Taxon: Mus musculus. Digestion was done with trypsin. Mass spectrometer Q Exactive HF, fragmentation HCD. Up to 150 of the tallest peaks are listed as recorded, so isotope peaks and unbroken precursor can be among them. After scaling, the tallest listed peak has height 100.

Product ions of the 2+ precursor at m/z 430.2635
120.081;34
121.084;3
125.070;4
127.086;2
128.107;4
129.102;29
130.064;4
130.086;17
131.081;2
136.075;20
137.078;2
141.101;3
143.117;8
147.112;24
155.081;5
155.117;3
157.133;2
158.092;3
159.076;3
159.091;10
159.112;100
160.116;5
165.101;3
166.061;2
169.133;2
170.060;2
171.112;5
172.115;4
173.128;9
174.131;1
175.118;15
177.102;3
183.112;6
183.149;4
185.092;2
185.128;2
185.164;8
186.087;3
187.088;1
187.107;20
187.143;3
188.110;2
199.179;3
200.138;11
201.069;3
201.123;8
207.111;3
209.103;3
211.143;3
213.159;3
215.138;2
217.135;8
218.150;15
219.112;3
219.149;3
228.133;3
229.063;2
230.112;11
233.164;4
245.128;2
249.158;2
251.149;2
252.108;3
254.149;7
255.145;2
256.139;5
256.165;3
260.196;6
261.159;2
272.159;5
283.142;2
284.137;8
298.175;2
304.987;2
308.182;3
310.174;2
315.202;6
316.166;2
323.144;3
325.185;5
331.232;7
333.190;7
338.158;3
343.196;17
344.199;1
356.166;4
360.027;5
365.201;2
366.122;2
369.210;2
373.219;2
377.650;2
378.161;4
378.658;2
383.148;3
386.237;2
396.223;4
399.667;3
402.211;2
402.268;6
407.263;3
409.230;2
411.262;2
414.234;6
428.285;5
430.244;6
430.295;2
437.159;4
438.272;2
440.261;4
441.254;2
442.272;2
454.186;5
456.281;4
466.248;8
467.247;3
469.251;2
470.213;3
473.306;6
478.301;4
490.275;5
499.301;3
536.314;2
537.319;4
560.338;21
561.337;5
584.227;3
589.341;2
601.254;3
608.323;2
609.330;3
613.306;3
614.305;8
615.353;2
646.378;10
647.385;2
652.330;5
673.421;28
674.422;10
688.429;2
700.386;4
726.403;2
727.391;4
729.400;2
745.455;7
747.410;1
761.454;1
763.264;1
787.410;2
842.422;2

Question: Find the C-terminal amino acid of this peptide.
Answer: Residue: lysine (K).

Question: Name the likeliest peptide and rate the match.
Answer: SVLSAALAK [99%]

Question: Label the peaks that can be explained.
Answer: y_1-H2O 129.102; y_1-NH3 130.086; y_1 147.112; a_2 159.112; a_2 isotope 160.116; b_2 187.107; b_2 isotope 188.110; y_2-H2O 200.138; y_2-NH3 201.123; y_2 218.150; internal SAA 230.112; internal AAL 256.165; y_6-NH3++ 272.159; y_3 331.232; internal LSAA 343.196; internal LSAA isotope 344.199; b_4-H2O 369.210; y_4 402.268; y_5-NH3 456.281; y_5 473.306; y_6 560.338; y_6 isotope 561.337; y_7 673.421; y_7 isotope 674.422

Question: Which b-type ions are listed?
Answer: b2.

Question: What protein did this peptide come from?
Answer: PDZ domain-containing protein 8 (Pdzd8, B9EJ80), residues 1064 to 1072.

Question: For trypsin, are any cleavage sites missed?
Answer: Count: 0.

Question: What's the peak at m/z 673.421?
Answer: That peak, m/z 673.421, is y_7: the last 7 residues (LSAALAK), charge 1+.